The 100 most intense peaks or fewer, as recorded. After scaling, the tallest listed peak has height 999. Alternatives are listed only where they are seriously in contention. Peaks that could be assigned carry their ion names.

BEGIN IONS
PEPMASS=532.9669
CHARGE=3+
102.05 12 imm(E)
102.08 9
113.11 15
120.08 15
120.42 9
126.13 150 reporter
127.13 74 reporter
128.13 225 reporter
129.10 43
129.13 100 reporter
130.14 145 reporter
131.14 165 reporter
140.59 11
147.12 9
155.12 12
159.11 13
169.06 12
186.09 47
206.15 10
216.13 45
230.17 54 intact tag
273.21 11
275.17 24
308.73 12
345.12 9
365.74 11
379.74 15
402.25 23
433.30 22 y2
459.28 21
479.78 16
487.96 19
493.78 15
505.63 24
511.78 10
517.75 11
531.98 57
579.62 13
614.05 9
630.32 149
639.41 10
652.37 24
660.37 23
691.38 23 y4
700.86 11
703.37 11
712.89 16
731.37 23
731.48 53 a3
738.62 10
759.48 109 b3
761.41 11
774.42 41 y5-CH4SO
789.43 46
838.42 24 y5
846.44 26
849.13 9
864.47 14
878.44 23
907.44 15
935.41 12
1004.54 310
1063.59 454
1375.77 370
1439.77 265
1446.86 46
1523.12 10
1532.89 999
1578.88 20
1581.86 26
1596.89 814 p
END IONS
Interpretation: (tmt)-GK(tmt)DM(ox)EEGK(tmt)
ID confidence: fairly high, 90%
Modifications: a TMT 6/10/11-plex tag on the N-terminus, a TMT 6/10/11-plex tag on K2, oxidation on M4 and a TMT 6/10/11-plex tag on K8 | Monoisotopic mass: 1595.8797 Da | Precursor mass error: -0.5 ppm | Matched intensity: 37% | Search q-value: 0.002 | Protein match: Neural cell adhesion molecule 1 (Ncam1, P13595) | Neutral mass: 1595.879 Da | Residues whose order the peaks leave open: G1-D3, G7-K8

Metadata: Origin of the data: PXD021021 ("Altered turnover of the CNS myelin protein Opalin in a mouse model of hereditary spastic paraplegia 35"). Organism of origin: Mus musculus. Sample conditions: material: brain myelin; mixed conditions: wild type and FA2H knockout at 6, 13 and 17 months. Digestion enzyme: trypsin. The instrument was LTQ Orbitrap Velos. The peak lists were processed by MaxQuant, which moves fragments of known charge to their 1+ m/z.